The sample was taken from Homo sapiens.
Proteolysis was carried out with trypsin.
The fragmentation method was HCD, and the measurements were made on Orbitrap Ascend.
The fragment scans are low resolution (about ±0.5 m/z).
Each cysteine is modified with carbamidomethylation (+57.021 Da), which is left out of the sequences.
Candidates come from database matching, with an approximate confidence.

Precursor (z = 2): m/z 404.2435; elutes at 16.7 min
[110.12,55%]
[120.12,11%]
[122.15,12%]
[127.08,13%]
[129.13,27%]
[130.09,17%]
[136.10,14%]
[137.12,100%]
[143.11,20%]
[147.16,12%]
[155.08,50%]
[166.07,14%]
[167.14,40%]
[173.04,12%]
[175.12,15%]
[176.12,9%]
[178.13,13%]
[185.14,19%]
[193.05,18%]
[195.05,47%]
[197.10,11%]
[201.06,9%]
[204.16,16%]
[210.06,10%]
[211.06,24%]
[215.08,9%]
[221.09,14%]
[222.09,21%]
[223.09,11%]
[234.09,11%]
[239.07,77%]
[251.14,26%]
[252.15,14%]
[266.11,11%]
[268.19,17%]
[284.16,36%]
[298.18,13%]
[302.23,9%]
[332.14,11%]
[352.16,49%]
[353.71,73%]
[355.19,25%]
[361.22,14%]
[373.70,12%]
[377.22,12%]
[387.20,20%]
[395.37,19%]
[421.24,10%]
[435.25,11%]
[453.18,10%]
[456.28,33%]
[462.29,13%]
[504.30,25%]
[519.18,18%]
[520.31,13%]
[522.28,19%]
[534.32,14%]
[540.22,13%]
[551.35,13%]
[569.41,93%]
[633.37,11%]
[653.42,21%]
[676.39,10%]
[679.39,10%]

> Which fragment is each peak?
110.12  Imm-H
137.12  y1-H2O+
155.08  y1+
211.06  a2+
221.09  b2-H2O+
239.07  b2+
251.14  y2-NH3+
268.19  y2+
352.16  b3+
353.71  y6++
355.19  y3+
395.37  precursor-H2O++
453.18  b4+
456.28  y4+
522.28  b5-H2O+
540.22  b5+
551.35  y5-H2O+
569.41  y5+
653.42  b6+

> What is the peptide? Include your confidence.
THLTSLK(+8)
Assignment confidence: 99%

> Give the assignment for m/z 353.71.
m/z 353.71 is due to y6++, that is, the last 6 residues (HLTSLK), charge 2+.

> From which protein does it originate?
Translin (TSN, Q15631), residues 70 to 76.